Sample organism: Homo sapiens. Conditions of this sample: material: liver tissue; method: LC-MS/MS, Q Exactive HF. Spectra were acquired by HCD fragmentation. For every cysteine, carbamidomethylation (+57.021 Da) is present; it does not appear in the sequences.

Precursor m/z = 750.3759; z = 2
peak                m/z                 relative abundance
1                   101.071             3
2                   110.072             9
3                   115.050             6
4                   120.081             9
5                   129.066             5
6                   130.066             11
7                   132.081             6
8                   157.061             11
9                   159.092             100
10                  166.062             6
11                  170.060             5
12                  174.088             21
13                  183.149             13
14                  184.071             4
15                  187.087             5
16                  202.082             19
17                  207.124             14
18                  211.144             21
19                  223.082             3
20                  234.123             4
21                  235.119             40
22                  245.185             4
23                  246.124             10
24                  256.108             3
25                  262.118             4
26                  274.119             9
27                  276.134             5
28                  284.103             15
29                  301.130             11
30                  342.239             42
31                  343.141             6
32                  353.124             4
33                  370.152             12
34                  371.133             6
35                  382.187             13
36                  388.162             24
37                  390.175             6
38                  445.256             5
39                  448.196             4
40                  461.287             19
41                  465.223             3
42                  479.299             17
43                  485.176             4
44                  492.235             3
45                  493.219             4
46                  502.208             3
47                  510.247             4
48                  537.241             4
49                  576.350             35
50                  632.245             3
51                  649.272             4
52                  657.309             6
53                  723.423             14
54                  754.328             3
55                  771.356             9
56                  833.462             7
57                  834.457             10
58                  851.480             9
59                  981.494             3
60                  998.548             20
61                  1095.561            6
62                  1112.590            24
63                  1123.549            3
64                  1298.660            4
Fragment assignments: 101.071: immonium Q, 110.072: immonium H, 120.081: immonium F, 159.092: immonium W, 174.088: a2, 183.149: PL-CO internal, 184.071: b2-H2O, 202.082: b2, 207.124: PH-CO internal, 211.144: PL internal, 234.123: NF-CO internal, 235.119: PH internal, 245.185: y2, 246.124: SW-CO internal, 256.108: SW-H2O internal, 262.118: NF internal, 274.119: SW internal, 276.134: FQ internal, 301.130: WN internal, 342.239: y3, 370.152: b3-H2O, 371.133: b3-NH3, 382.187: FPH internal, 388.162: b3, 390.175: NFQ internal, 445.256: PHPL internal, 448.196: WNF internal, 461.287: y4-H2O, 479.299: y4, 485.176: b4-NH3, 502.208: b4, 510.247: QFPH internal, 576.350: y5, 632.245: b5-NH3, 649.272: b5, 723.423: y6, 834.457: y7-NH3, 851.480: y7, 998.548: y8, 1095.561: y9-NH3, 1112.590: y9, 1298.660: y10
Candidates:
1. NSWNFQFPHPLL: 0.99
Modifications: none | Molecular formula: C73H98N18O17 | Calculated mass: 1498.7357 Da | Error: +1.0 ppm | Share of listed intensity explained: 82% | Cleavages seen: 9 of 11